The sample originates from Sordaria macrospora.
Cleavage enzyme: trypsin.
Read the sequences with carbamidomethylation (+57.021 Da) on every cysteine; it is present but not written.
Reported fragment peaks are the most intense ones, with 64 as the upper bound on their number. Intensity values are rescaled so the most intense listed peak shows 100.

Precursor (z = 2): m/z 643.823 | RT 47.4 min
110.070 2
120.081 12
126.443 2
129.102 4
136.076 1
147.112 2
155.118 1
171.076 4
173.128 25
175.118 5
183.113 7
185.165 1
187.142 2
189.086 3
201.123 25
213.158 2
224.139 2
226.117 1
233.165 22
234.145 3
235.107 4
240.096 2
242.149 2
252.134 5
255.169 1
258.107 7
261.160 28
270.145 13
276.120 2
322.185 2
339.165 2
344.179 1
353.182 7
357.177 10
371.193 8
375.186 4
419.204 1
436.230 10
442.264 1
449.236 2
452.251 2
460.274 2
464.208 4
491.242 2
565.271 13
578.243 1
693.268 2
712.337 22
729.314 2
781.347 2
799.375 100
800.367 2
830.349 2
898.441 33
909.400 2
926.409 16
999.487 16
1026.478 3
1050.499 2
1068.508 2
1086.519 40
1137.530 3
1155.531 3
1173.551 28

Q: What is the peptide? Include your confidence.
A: ISSTVSFENFR
Posterior probability: 99%

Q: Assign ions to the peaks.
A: imm F (120.081), ST-H2O internal (171.076), a2+ (173.128), y1+ (175.118), b2-H2O+ (183.113), ST internal (189.086), b2+ (201.123), SF internal (235.107), SST-H2O internal (258.107), b3-H2O+ (270.145), SST internal (276.120), y2+ (322.185), b4-H2O+ (371.193), SSTV internal (375.186), y3-NH3+ (419.204), y3+ (436.230), y8-H2O++ (491.242), y4+ (565.271), y5+ (712.337), y6+ (799.375), y7+ (898.441), y8+ (999.487), y9-H2O+ (1068.508), y9+ (1086.519), y10-H2O+ (1155.531), y10+ (1173.551)

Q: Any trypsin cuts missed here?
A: No missed cleavages.

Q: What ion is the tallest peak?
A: The m/z 799.375 peak is y6+, meaning the last 6 residues (SFENFR), charge 1+.

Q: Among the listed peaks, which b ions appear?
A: b2.